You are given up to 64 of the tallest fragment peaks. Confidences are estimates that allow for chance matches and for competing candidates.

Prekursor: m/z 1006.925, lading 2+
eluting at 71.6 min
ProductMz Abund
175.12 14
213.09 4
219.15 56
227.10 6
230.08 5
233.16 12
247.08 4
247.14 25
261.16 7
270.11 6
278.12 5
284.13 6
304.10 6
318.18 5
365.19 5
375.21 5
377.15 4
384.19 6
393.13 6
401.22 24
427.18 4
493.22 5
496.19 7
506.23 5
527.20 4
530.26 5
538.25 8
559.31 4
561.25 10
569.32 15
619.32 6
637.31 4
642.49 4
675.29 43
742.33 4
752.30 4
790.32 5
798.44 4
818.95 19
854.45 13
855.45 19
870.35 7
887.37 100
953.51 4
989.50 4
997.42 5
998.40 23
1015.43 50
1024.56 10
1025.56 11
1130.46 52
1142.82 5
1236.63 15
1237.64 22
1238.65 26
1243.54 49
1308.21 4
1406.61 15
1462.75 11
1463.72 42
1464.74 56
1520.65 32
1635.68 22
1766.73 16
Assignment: FVMDGGYLDQPDNC(+57.02)PER
Estimated confidence: confident, 99%
Modifications: carbamidomethylation on C14
Theoretical neutral mass: 2011.8404 Da
Explained intensity: 57%
Bond coverage: 13 of 16
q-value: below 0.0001
Protein match: Insulin receptor (INSR, P06213)
Position in protein: 1248-1264
Organism: Homo sapiens
Neutral mass: 2011.835 Da
Fragment assignments: 175.12 is y(1)+; 401.22 is y(3)+; 561.25 is y(4)+; 675.29 is y(5)+; 790.32 is y(6)+; 887.37 is y(7)+; 1015.43 is y(8)+; 1130.46 is y(9)+; 1243.54 is y(10)+; 1406.61 is y(11)+; 1520.65 is y(13)+; 1635.68 is y(14)+; 1766.73 is y(15)+; 247.14 is b(2)+; 493.22 is b(4)+; 384.19 is y(3)-NH3+; 870.35 is y(7)-NH3+; 997.42 is y(8)-H2O+; 219.15 is a(2)+; 213.09 is int. PD; 227.10 is int. PE; 247.08 is int. MD; 278.12 is int. GGY; 304.10 is int. MDG
Probably co-isolated: FLGTEPEPDAVGLDSGHIR/2 at m/z 1005.50, with 261.16 is b(2)+; 318.18 is b(3)+; 569.32 is y(5)+; 854.45 is y(8)+; 1024.56 is y(10)+

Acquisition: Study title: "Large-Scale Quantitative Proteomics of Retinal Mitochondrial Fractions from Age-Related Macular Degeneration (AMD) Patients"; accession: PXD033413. Sample source (organism): Homo sapiens. Experimental condition: material: retinal pigment epithelium, organelle-enriched fraction; clinical group: no AMD (Minnesota Grading System stage 1). Digestion was done with trypsin. For these measurements the instrument was Orbitrap Fusion Lumos.